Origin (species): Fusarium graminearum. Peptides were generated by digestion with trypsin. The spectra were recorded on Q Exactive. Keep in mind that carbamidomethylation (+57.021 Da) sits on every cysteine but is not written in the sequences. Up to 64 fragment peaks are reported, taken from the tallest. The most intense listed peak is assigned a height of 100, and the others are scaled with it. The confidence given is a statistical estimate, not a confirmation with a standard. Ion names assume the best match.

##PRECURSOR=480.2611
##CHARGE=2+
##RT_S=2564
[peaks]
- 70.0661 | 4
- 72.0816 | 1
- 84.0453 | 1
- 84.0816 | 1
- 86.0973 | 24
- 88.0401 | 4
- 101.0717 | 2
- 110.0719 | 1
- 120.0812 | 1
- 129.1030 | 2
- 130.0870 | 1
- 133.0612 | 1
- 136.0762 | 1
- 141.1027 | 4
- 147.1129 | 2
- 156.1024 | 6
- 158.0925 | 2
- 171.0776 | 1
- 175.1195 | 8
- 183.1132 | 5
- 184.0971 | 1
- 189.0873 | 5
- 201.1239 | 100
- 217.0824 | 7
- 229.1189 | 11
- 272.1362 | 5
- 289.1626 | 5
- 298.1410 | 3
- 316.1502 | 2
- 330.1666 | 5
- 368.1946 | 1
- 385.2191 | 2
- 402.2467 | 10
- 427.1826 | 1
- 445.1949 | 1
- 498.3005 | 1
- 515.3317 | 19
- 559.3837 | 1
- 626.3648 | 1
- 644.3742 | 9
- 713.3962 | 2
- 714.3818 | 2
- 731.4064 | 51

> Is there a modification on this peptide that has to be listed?
No.

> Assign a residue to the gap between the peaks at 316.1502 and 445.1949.
Delta = 129.0447; match: glutamate (E) (residue mass 129.0426).

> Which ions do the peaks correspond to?
201.1239: a2+; 731.4064: y6+; 86.0973: imm L/I; 515.3317: y4+; 229.1189: b2+; 402.2467: y3+; 644.3742: y5+; 175.1195: y1+; 217.0824: internal SE; 289.1626: y2+; 330.1666: internal ISE; 189.0873: internal SE-CO; 272.1362: y2-NH3+; 88.0401: a1+; 298.1410: b3-H2O+; 385.2191: y3-NH3+; 714.3818: y6-NH3+; 713.3962: y6-H2O+; 158.0925: y1-NH3+; 316.1502: b3+; 626.3648: y5-H2O+; 427.1826: b4-H2O+; 498.3005: y4-NH3+; 84.0453: imm E-H2O; 445.1949: b4+

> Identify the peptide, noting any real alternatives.
1. DISELLNR (firm, 99%)

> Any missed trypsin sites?
None were missed.